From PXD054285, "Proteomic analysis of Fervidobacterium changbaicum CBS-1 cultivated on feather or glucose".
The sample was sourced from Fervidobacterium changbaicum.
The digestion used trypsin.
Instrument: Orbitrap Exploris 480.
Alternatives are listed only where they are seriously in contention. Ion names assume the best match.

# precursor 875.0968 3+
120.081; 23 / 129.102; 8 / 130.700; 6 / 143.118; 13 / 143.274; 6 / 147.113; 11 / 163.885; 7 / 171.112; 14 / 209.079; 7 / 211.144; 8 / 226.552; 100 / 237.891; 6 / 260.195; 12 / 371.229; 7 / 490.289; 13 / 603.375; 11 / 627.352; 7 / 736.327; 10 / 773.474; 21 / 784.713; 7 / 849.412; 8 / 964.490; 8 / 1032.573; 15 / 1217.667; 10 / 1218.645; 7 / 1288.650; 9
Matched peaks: y1 at 147.11, y2 at 260.20, y4 at 490.29, y5 at 603.38, y7 at 773.47, y9 at 1032.57, y11 at 1217.67, b2 at 171.11, y1-18 at 129.10, y3-18 at 371.23, a2 at 143.12, imm(F) at 120.08
Sequence: AVVDGNIDEGSFMAGQC[Carbamidomethyl]VGLITEIK (confidence 0.90)
Modifications: carbamidomethylation on C17
Molecular formula: C112H183N29O39S2
Share of listed intensity explained: 45%
Backbone bonds with an ion: 8 of 24
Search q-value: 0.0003
Stretches of unproven order: A1-V2, V3-A14, G15-Q16, C17-V18, G19-L20, T22-E23